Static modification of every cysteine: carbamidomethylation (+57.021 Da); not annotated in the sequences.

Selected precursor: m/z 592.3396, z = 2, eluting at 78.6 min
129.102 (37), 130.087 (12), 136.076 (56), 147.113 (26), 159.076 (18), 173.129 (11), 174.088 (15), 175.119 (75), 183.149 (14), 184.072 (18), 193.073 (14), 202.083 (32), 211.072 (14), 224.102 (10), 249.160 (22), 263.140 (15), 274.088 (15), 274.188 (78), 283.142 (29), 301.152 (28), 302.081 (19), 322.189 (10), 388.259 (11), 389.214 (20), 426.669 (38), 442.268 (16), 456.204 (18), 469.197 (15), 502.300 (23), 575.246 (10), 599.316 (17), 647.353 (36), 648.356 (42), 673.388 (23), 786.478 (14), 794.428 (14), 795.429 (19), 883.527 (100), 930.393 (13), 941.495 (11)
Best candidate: NSVPLGEVAGLK (secure, 99%)
Elemental formula: C52H90N14O17
Calculated monoisotopic mass: 1182.6608 Da
Explained intensity: 36%
Bonds covered: 6 of 11
Ions assigned: y1 = 147.11, y4 = 388.26, y7 = 673.39, y8 = 786.48, y9 = 883.53, y9^2 = 442.27, b2 = 202.08, b3 = 301.15, y1-H2O = 129.10, y1-NH3 = 130.09, b2-H2O = 184.07, b3-H2O = 283.14, a2 = 174.09

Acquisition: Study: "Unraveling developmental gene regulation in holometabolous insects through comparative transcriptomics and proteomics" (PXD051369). The biological material was derived from Bombyx mori. The sample: material: whole animal; time: egg, freshly laid (white); stage: egg. Cleaved with trypsin. Spectra from Orbitrap Exploris 480, fragmentation method HCD.